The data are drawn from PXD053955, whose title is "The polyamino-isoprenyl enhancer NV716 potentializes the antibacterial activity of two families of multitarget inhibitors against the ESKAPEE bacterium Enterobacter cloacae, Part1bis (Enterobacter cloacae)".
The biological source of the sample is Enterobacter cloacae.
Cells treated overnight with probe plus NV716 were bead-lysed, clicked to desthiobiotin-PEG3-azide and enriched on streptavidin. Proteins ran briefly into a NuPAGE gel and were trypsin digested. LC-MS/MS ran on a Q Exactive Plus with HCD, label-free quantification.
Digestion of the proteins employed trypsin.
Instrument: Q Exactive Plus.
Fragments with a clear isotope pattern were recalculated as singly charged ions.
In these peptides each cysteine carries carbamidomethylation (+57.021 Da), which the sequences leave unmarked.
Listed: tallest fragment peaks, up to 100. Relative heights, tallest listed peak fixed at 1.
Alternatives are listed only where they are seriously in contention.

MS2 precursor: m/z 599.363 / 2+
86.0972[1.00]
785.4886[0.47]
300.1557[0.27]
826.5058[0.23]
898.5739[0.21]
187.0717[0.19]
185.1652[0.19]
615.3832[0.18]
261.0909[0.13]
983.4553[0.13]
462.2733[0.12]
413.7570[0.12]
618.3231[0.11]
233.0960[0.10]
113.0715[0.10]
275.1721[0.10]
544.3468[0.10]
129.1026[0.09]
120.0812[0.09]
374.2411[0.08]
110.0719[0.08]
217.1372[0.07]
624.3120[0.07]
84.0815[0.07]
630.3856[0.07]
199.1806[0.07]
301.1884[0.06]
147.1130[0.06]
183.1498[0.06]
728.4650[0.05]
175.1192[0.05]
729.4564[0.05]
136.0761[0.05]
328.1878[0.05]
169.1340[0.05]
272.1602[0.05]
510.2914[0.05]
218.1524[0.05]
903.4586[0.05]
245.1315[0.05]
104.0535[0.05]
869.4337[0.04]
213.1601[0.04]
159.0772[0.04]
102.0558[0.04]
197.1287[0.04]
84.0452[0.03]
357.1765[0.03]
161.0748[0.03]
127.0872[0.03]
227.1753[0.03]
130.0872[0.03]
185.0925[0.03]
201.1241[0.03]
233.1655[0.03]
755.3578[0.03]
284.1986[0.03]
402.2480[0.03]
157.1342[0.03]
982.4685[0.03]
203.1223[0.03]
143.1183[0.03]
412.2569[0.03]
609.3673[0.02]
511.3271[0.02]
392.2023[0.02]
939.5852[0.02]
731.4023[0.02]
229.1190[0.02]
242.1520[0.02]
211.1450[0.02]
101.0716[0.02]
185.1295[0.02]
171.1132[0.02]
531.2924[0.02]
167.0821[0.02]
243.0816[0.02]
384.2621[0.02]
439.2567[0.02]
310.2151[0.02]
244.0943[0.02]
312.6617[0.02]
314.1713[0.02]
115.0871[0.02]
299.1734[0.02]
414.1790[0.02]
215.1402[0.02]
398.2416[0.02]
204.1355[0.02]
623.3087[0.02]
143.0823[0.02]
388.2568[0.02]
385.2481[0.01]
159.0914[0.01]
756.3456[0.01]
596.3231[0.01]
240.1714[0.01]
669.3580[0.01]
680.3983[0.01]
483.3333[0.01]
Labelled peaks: 84.0452 imm E-H2O, 84.0815 imm K-NH3, 86.0972 imm L/I, 102.0558 imm E, 129.1026 y1-H2O, 130.0872 y1-NH3, 143.1183 internal-LG-CO, 147.1130 y1, 157.1342 internal-IA-CO, 159.0772 a2, 171.1132 internal-LG, 185.1295 internal-IA, 185.1652 internal-LV-CO, 187.0717 b2, 199.1806 internal-IL-CO, 201.1241 y2-NH3, 213.1601 internal-LV, 218.1524 y2, 227.1753 internal-IL, 242.1520 internal-GIA, 272.1602 a3, 275.1721 y3, 284.1986 internal-ILG, 299.1734 internal-GIAG, 300.1557 b3, 374.2411 y4, 544.3468 y6, 615.3832 y7, 728.4650 y8, 785.4886 y9, 898.5739 y10
Best match: GEILGIAGLVGAK
Confidence in the match: 0.99
Close rivals: none
Mods: none | Chemical formula: C54H96N14O16 | Theoretical neutral mass: 1196.7129 Da | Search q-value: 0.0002 | Observed mass: 1196.711 Da | Order not fixed by the main ion series: G1-E2, G8-L9